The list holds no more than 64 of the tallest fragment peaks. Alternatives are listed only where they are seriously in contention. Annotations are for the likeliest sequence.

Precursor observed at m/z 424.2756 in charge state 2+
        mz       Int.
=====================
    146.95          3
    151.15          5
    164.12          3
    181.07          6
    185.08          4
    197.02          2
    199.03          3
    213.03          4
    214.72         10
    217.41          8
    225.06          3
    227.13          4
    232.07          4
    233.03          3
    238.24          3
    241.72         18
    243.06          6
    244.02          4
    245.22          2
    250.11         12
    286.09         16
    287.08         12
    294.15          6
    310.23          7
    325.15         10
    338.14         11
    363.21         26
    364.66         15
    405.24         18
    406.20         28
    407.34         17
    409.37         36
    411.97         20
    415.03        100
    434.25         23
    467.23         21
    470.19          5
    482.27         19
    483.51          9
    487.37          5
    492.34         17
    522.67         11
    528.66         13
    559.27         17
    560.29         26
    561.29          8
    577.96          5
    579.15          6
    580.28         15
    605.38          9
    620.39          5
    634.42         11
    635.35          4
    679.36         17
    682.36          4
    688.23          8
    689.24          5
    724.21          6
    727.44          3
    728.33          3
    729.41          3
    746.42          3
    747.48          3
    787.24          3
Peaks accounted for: 151.15 = y(1) +K(+4.03), 250.11 = y(2) +V, 363.21 = y(3) +I, 492.34 = y(4) +E, 605.38 = y(5) +L, 243.06 = b(2) +EL, 232.07 = y(2)-H2O, 225.06 = b(2)-H2O, 338.14 = b(3)-H2O, 467.23 = b(4)-H2O, 580.28 = b(5)-H2O, 679.36 = b(6)-H2O, 415.03 = precursor-H2O++
Putative peptide: ELLEIVK(+4.03) - 99%
Mods: a SILAC label on K7
Molecular formula: C39H66[2H]4N8O12
Theoretical neutral mass: 846.5364 Da
Mass error: +0.3 ppm
Explained intensity: 34%
Bond coverage: 5 of 6
Source protein: S-adenosylmethionine synthase isoform type-2 (MAT2A, P31153)
Location: 344-350
Protein's organism: Homo sapiens
Neutral mass: 846.537 Da

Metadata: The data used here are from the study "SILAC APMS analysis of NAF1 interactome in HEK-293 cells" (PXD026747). Derived from Homo sapiens. The proteins underwent trypsin digestion. Instrument of acquisition: LTQ Orbitrap Elite. Fragment tolerance: 0.5 m/z.